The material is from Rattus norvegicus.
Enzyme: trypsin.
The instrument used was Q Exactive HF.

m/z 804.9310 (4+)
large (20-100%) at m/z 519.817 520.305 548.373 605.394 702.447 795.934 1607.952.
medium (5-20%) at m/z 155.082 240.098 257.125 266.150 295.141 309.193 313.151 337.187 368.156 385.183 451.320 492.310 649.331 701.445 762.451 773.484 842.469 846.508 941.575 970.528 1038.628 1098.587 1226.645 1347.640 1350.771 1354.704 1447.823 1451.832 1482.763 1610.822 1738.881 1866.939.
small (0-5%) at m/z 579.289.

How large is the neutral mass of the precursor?
A neutral mass of 3215.695 Da follows from (m/z − 1.00728) × 4.

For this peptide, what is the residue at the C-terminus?
Lysine, K.

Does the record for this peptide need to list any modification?
Yes. Modification list: a TMTpro tag on the N-terminus and a TMTpro tag on K26.

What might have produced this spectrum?
[+304.2071]-GGTPPQQQQQQQQQPGASPPAAPGPK[+304.2071]
Estimated confidence: 99%

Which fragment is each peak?
y4 (702.447) | b3 (520.305) | y2 (548.373) | y8^2 (519.817) | y3 (605.394) | PPAA internal (337.187) | b6 (842.469) | b7 (970.528) | b8 (1098.587) | b9 (1226.645) | y8 (1038.628) | b10 (1354.704) | PPA internal (266.150) | y7 (941.575) | y5 (773.484) | QQ internal (257.125) | y1 (451.320) | b11 (1482.763) | y12 (1350.771) | QQQ internal (385.183) | PG internal (155.082) | b13 (1738.881) | PGAS internal (313.151) | b14 (1866.939) | a3 (492.310) | b12 (1610.822) | PPQQQ internal (579.289)

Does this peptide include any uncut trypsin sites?
Missed cleavages: none.

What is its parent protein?
Glutaminase kidney isoform, mitochondrial (Gls, P13264), residues 86 to 111.

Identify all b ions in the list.
b3, b6, b7, b8, b9, b10, b11, b12, b13 and b14.

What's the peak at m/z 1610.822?
At m/z 1610.822: b12, corresponding to the first 12 residues (GGTPPQQQQQQQ), charge 1+.